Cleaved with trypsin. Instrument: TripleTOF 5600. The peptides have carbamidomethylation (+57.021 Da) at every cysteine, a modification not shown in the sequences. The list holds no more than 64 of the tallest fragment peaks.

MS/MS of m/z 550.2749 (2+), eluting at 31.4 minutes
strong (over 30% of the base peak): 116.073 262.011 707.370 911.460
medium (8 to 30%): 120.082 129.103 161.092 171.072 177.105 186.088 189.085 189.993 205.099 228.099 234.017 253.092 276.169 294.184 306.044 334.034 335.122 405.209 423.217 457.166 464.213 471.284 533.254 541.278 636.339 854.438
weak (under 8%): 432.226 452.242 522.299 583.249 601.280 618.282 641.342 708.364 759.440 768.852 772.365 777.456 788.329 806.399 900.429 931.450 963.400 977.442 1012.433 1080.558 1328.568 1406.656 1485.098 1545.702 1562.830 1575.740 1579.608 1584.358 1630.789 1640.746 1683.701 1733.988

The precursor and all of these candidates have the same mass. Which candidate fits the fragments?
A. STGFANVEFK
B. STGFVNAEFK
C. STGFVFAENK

Candidate A: STGFANVEFK.

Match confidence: confident
Ions assigned: y2 +FK (294.184), y3 +E (423.217), y4 +V (522.299), y5 +N (636.339), y6 +A (707.370), y7 +F (854.438), y8 +G (911.460), b2 +ST (189.085), b5 +GFA (464.213), y1-H2O (129.103), y2-H2O (276.169), y3-H2O (405.209), b3-H2O (228.099), a2 (161.092), precursor-H2O²⁺ (541.278), int AN (186.088), int GF (205.099), int FANV (432.226), immonium F (120.082)